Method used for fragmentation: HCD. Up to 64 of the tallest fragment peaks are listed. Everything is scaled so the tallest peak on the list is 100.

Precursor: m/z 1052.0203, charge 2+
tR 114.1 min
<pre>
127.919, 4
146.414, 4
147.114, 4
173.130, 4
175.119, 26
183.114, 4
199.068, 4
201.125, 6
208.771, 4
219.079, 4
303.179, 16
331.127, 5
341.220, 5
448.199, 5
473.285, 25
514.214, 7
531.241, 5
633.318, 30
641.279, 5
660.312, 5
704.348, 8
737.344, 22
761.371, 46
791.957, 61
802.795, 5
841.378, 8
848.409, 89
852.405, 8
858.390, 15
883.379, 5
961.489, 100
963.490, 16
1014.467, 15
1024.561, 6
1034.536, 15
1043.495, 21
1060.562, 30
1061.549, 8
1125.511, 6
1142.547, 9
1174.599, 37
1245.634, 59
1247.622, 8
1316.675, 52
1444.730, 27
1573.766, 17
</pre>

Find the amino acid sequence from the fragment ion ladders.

For precursor m/z 1052.0203 and charge 2+: neutral mass 2102.026 Da.

The y ions, taken from the C-terminus, build up from water plus a proton (19.018):
y1 175.119: +156.101 = R
y2 303.179: +128.060 = Q
y4 473.285: +170.106 = a gap that could be A + V, or G + L/I
y5 633.318: +160.033 = C(+57.02)
y6 704.348: +71.030 = A
y7 761.371: +57.023 = G
y8 848.409: +87.038 = S
y9 961.489: +113.080 = L/I
y10 1060.562: +99.073 = V
y11 1174.599: +114.037 = N
y12 1245.634: +71.035 = A
y13 1316.675: +71.041 = A
y14 1444.730: +128.055 = Q
MH+ minus the last y ion: 658.30 = a gap of unknown composition

The b-ion series, read from the N-terminus, with a start of 1.007 (one proton):
b2 201.125: +200.118 = a gap that could be L/I + S, or T + V
b? 531.241: +330.116 = a gap of unknown composition
b? 858.390: +327.149 = a gap of unknown composition
b? 1142.547: +284.157 = a gap that could be Q + R

b 531.241 plus y 1444.730 differs from the neutral mass plus two protons by 128.07 = Q

Reading, N- to C-terminus: {200.118}{330.116}QQAANVLSGAC[+57.0215]{170.106}QR (unresolved stretches are given as masses). Any L could be I.

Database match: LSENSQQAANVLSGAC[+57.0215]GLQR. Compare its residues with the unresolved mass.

- LS: calculated 200.116, observed 200.118
- ENS: calculated 330.118, observed 330.116
- GL: calculated 170.106, observed 170.106
Whole peptide: calculated 2102.017 Da, measured 2102.026.

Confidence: 99%
What each peak is:
a2	173.130
y1	175.119
b2-H2O	183.114
b2	201.125
y2	303.179
int(SEN)	331.127
y4	473.285
b5-NH3	514.214
b5	531.241
y5	633.318
b6-H2O	641.279
y6	704.348
y7	761.371
b8-NH3	841.378
y8	848.409
b8	858.390
y9	961.489
y10	1060.562
b11-NH3	1125.511
b11	1142.547
y11	1174.599
y12	1245.634
y13	1316.675
y14	1444.730